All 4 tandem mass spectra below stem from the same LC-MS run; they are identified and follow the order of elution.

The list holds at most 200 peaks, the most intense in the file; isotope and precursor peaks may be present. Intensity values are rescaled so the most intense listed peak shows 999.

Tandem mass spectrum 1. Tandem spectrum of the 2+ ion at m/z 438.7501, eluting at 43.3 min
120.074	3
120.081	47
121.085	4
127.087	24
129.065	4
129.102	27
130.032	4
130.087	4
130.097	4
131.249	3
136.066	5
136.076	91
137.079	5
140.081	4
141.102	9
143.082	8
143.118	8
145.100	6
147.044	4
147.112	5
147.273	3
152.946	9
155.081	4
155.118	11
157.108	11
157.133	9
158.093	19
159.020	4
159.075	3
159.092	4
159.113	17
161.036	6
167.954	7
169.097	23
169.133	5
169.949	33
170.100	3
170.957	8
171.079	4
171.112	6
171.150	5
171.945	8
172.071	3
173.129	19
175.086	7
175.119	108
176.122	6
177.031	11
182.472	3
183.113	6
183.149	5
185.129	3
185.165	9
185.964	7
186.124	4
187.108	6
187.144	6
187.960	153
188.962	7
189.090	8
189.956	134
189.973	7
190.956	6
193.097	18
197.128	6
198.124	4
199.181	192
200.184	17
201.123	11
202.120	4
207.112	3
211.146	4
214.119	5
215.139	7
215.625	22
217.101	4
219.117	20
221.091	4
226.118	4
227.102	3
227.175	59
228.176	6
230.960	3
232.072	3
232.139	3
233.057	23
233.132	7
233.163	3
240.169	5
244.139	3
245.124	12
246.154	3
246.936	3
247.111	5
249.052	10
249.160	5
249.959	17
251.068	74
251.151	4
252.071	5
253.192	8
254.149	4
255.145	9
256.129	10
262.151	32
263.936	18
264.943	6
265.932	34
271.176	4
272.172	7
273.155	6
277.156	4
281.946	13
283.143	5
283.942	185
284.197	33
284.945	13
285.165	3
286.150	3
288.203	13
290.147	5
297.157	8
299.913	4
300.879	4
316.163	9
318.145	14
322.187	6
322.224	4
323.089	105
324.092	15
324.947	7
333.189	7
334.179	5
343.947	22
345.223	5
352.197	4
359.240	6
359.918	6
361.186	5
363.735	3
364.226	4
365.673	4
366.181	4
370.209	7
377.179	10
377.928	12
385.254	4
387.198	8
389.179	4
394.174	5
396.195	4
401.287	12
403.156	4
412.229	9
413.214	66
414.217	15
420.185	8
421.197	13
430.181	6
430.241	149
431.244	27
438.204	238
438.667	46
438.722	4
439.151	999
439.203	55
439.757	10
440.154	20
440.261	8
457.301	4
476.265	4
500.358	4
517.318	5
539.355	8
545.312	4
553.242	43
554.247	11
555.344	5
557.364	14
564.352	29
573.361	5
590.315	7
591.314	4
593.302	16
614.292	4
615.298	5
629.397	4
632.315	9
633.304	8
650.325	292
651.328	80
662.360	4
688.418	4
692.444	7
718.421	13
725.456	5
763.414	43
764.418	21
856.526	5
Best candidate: LLGYPASR (99%)
Matched intensity: 32%; Bonds covered: 7 of 7; Protein: Aqr protein (PTSG_05437, F2UAF5); Order not fixed by the main ion series: none
Ion assignments: imm Y = 136.076, imm Y 13C = 137.079, int(PA-CO) = 141.102, int(LG-CO) = 143.118, y(1)-H2O = 157.108, y(1)-NH3 = 158.093, int(AS) = 159.075, int(PA) = 169.097, int(PA) 13C = 170.100, int(LG) = 171.112, y(1) = 175.119, y(1) 13C = 176.122, int(GY-CO) = 193.097, a(2) = 199.181, a(2) 13C = 200.184, y(4)-NH3++ = 207.112, y(4)++ = 215.625, int(GY) = 221.091, b(2) = 227.175, y(2)-H2O = 244.139, y(2)-NH3 = 245.124, int(PAS) = 256.129, y(2) = 262.151, b(3) = 284.197, y(5)++ = 297.157, y(3)-NH3 = 316.163, int(GYP) = 318.145, y(3) = 333.189, int(LGY) = 334.179, int(GYPA) = 389.179, y(4)-H2O = 412.229, y(4)-NH3 = 413.214, y(4)-NH3 13C = 414.217, y(4) = 430.241, y(4) 13C = 431.244, y(5) = 593.302, y(6)-H2O = 632.315, y(6)-NH3 = 633.304, y(6) = 650.325, y(6) 13C = 651.328, y(7) = 763.414, y(7) 13C = 764.418

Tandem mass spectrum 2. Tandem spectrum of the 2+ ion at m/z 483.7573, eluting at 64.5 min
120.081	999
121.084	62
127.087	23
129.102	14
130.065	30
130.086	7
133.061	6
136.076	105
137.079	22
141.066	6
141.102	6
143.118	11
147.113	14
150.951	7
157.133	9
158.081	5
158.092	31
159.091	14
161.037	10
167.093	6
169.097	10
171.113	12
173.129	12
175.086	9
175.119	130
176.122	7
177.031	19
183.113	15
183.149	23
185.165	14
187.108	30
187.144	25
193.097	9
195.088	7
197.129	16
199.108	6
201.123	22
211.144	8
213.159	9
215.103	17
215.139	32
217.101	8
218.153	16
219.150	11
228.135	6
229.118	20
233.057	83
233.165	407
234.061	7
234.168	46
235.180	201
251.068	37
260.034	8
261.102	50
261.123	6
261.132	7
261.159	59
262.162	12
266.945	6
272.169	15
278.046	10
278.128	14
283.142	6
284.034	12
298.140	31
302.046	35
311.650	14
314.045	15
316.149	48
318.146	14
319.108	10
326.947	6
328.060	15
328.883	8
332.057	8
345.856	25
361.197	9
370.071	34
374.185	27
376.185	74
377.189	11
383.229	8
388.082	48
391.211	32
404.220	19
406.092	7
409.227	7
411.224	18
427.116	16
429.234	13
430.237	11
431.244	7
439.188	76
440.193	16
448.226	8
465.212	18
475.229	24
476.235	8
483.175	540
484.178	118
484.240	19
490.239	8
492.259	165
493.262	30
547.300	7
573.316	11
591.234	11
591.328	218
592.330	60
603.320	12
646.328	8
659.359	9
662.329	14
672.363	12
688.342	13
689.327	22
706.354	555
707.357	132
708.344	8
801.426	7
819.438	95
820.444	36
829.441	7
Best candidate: FLDVTLCR (90%)
Protein: CTP synthase (PTSG_04778, F2U9N8)
Ion assignments: imm F = 120.081, imm F 13C = 121.084, y(1)-NH3 = 158.092, int(VT-CO) = 173.129, y(1) = 175.119, y(1) 13C = 176.122, int(VT-H2O) = 183.113, int(DV-CO) = 187.108, int(TL-CO) = 187.144, int(TL-H2O) = 197.129, int(VT) = 201.123, int(DV) = 215.103, int(TL) = 215.139, int(LC) = 217.101, int(LD) = 229.118, a(2) = 233.165, a(2) 13C = 234.168, y(2)-NH3 = 261.102, b(2) = 261.159, b(2) 13C = 262.162, y(2) = 278.128, int(DVT-H2O) = 298.140, int(DVT) = 316.149, int(TLC) = 318.146, y(3)-NH3 = 374.185, b(3) = 376.185, b(3) 13C = 377.189, y(3) = 391.211, int(LDVT) = 429.234, y(4)-NH3 = 475.229, y(4)-NH3 13C = 476.235, y(4) = 492.259, y(4) 13C = 493.262, y(5)-H2O = 573.316, y(5) = 591.328, y(5) 13C = 592.330, y(6)-H2O = 688.342, y(6)-NH3 = 689.327, y(6) = 706.354, y(6) 13C = 707.357, y(7)-H2O = 801.426, y(7) = 819.438, y(7) 13C = 820.444

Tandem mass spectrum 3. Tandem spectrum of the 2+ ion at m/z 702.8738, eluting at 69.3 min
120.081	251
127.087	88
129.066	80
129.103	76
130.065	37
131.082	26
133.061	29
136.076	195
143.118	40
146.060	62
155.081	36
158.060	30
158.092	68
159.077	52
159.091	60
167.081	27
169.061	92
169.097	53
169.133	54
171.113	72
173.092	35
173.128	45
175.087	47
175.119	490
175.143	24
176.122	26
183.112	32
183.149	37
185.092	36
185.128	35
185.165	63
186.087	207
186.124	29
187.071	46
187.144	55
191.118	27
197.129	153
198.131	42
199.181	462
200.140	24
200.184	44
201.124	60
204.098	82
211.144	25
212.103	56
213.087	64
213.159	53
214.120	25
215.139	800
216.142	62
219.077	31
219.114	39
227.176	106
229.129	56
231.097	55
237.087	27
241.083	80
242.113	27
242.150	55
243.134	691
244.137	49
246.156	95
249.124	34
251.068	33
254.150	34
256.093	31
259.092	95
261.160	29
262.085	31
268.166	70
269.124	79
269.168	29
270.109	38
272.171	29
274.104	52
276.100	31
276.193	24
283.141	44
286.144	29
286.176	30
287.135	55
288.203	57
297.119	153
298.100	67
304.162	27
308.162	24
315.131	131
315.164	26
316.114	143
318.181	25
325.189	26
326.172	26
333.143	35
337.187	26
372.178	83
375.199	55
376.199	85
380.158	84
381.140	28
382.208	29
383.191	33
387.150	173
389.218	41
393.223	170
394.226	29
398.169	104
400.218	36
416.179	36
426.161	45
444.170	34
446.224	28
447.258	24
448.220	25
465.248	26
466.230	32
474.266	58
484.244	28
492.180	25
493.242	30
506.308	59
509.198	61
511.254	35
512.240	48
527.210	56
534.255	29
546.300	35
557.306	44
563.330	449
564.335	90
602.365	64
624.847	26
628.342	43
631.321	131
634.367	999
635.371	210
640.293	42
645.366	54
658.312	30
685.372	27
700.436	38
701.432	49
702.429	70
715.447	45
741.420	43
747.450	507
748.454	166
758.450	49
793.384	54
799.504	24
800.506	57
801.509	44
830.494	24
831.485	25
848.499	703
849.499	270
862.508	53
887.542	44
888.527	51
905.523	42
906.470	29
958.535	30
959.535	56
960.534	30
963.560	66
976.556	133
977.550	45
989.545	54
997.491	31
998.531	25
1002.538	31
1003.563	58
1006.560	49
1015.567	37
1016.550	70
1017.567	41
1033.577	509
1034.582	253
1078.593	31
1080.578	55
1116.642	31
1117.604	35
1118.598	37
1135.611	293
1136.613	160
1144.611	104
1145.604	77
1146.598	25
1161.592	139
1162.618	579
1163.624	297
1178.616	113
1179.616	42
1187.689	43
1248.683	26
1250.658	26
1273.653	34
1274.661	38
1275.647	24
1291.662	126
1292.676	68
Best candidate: IEEGQTIAGLFAR (90%)
Matched intensity: 61%; Bonds covered: 12 of 12; Protein: Uncharacterized protein (PTSG_05385, F2UA97); Order not fixed by the main ion series: none
Ion assignments: imm F = 120.081, int(AG) = 129.066, int(GL-CO) = 143.118, y(1)-NH3 = 158.092, int(EG-CO) = 159.077, int(EG-H2O) = 169.061, int(GL) = 171.113, y(1) = 175.119, y(1) 13C = 176.122, int(IA) = 185.128, int(GQ) = 186.087, int(EG) = 187.071, int(FA-CO) = 191.118, a(2) = 215.139, a(2) 13C = 216.142, int(FA) = 219.114, y(2)-NH3 = 229.129, int(EE-CO) = 231.097, int(EE-H2O) = 241.083, int(IAG) = 242.150, b(2) = 243.134, b(2) 13C = 244.137, y(2) = 246.156, int(EE) = 259.092, int(LF) = 261.160, int(TIA-H2O) = 268.166, int(GQT-H2O) = 269.124, int(TIA-H2O) 13C = 269.168, int(TIA) = 286.176, int(GQT) = 287.135, int(EGQ-H2O) = 297.119, int(EEG-H2O) = 298.100, int(EGQ) = 315.131, int(EEG) = 316.114, int(GLF) = 318.181, b(3) = 372.178, y(3)-NH3 = 376.199, int(AGLF) = 389.218, y(3) = 393.223, y(3) 13C = 394.226, int(GQTI) = 400.218, int(EGQT) = 416.179, int(EEGQ) = 444.170, y(4) = 506.308, y(5)-NH3 = 546.300, y(5) = 563.330, y(5) 13C = 564.335, y(6) = 634.367, y(6) 13C = 635.371, b(6)-H2O = 640.293, y(7) = 747.450, y(7) 13C = 748.454, y(8)-H2O = 830.494, y(8) = 848.499, y(8) 13C = 849.499, y(9)-NH3 = 959.535, y(9)-NH3 13C = 960.534, y(9) = 976.556, y(10)-H2O = 1015.567, y(10)-NH3 = 1016.550, y(10) = 1033.577, y(10) 13C = 1034.582, y(11)-H2O = 1144.611, y(11) = 1162.618, y(11) 13C = 1163.624, y(12)-H2O = 1273.653, y(12)-H2O 13C = 1274.661, y(12) = 1291.662, y(12) 13C = 1292.676

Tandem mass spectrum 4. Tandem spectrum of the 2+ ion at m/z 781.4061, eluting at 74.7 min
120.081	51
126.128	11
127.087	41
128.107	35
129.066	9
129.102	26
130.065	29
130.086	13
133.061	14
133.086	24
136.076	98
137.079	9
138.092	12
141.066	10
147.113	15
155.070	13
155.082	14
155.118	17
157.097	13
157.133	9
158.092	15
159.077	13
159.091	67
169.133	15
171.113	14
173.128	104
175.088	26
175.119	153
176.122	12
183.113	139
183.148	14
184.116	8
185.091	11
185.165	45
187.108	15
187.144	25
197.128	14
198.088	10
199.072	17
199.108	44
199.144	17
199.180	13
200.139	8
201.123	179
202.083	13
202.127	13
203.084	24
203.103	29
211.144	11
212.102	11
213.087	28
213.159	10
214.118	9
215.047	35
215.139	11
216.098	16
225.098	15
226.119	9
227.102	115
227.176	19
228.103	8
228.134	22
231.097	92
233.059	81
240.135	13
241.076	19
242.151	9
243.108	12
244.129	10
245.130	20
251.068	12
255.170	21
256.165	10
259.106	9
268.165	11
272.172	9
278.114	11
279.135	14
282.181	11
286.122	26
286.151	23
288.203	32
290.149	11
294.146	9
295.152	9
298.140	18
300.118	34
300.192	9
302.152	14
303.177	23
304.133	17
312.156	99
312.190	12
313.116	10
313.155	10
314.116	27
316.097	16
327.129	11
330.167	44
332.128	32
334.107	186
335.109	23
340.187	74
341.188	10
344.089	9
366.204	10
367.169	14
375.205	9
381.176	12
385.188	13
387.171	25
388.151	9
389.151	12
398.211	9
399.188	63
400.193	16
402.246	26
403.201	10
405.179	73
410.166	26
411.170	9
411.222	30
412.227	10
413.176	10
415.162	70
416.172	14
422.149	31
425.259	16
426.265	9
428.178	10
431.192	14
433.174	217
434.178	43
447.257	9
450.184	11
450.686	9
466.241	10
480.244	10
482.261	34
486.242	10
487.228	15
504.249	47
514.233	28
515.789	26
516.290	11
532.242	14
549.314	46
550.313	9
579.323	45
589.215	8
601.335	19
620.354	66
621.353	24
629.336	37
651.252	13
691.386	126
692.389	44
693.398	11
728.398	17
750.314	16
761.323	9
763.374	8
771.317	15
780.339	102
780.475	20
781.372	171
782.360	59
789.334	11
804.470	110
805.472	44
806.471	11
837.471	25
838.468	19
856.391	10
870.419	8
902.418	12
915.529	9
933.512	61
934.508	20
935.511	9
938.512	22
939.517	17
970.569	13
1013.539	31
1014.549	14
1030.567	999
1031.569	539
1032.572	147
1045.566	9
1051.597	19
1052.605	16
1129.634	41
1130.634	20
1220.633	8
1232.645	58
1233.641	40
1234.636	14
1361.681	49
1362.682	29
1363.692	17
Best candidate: VTECVPEIAAFVQR (90%)
Protein: cysteine--tRNA ligase (PTSG_11977, F2U4J9)
Ion assignments: imm F = 120.081, y(1)-NH3 = 158.092, int(VP-CO) = 169.133, a(2) = 173.128, int(CV-CO) = 175.088, y(1) = 175.119, y(1) 13C = 176.122, b(2)-H2O = 183.113, b(2)-H2O 13C = 184.116, int(VP) = 197.128, int(PE-CO) = 199.108, int(VQ-CO) = 200.139, b(2) = 201.123, b(2) 13C = 202.127, int(CV) = 203.084, int(TE-CO) = 203.103, int(TE-H2O) = 213.087, int(EC-H2O) = 215.047, int(PE) = 227.102, int(PE) 13C = 228.103, int(VQ) = 228.134, int(TE) = 231.097, int(EC) = 233.059, int(IAA) = 256.165, y(2)-NH3 = 286.151, int(AAF) = 290.149, y(2) = 303.177, b(3)-H2O = 312.156, int(ECV-H2O) = 314.116, int(TEC-H2O) = 316.097, b(3) = 330.167, int(ECV) = 332.128, int(TEC) = 334.107, int(TEC) 13C = 335.109, int(PEI) = 340.187, int(PEI) 13C = 341.188, int(FVQ) = 375.205, y(3) = 402.246, a(4) = 405.179, int(PEIA) = 411.222, int(PEIA) 13C = 412.227, b(4)-H2O = 415.162, b(4) = 433.174, b(4) 13C = 434.178, int(PEIAA) = 482.261, a(5) = 504.249, b(5)-H2O = 514.233, y(9)++ = 515.789, y(9)++ 13C = 516.290, b(5) = 532.242, y(4) = 549.314, y(4) 13C = 550.313, y(5) = 620.354, y(5) 13C = 621.353, y(6) = 691.386, y(6) 13C = 692.389, y(6) 13C2 = 693.398, y(7) = 804.470, y(7) 13C = 805.472, y(7) 13C2 = 806.471, y(8) = 933.512, y(8) 13C = 934.508, y(8) 13C2 = 935.511, y(9)-NH3 = 1013.539, y(9)-NH3 13C = 1014.549, y(9) = 1030.567, y(9) 13C = 1031.569, y(9) 13C2 = 1032.572, y(10) = 1129.634, y(10) 13C = 1130.634, y(11) = 1232.645, y(11) 13C = 1233.641, y(11) 13C2 = 1234.636, y(12) = 1361.681, y(12) 13C = 1362.682, y(12) 13C2 = 1363.692

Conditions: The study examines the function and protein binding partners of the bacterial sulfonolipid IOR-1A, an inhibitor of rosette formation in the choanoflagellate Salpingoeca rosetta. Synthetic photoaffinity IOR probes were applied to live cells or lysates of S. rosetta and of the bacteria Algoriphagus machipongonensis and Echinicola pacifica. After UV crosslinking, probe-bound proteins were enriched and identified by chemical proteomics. Proteins were proteolysed with trypsin.